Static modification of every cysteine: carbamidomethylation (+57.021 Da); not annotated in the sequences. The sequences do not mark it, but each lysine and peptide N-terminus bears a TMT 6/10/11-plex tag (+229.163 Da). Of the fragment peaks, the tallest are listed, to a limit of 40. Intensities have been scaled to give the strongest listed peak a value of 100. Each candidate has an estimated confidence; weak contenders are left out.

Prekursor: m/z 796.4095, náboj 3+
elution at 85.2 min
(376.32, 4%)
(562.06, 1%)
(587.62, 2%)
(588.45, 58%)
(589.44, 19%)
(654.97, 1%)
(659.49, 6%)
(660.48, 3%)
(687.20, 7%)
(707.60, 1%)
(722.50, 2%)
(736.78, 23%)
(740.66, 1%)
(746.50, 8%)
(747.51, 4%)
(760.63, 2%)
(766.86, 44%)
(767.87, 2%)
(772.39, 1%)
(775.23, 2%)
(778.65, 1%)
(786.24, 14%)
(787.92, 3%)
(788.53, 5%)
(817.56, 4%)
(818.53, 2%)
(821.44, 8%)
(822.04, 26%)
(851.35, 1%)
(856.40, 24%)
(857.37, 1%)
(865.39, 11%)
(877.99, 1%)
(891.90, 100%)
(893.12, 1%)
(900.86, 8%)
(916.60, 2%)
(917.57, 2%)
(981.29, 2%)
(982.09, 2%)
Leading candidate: FLHENEDEEVVASAPDK [fairly high]
Mass error: +0.4 ppm
Intensity explained: 75%
Protein's organism: Homo sapiens
Observed mass: 2386.207 Da
Specificity: one end was not made by the enzyme
Order not fixed by the main ion series: F1-E9, P15-D16
Annotation: {"376.32": "y1", "588.45": "y3", "659.49": "y4", "746.50": "y5", "817.56": "y6", "916.60": "y7", "687.20": "b9++", "736.78": "b10++", "786.24": "b11++", "821.44": "b12++", "865.39": "b13++", "900.86": "b14++", "856.40": "b13-H2O++ or b13-NH3++", "891.90": "b14-H2O++ or b14-NH3++", "589.44": "y3 isotope", "660.48": "y4 isotope", "747.51": "y5 isotope", "818.53": "y6 isotope", "917.57": "y7 isotope"}

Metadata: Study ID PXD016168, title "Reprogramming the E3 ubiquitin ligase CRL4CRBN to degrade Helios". The sample under study is from Homo sapiens. Experimental condition: run type: fraction series; strain: Jurkat; material: cells; health: T-cell acute lymphoblastic leukemia cell line; time: 4 hours; tmt channels: vehicle (DMSO) x3, ALV1 1 µM, ALV2 1 µM; fraction: 18. Proteolysis: trypsin. Fragment spectra were generated by CID and measured on Orbitrap Fusion Lumos. Expect fragment mass errors of up to 0.5 m/z.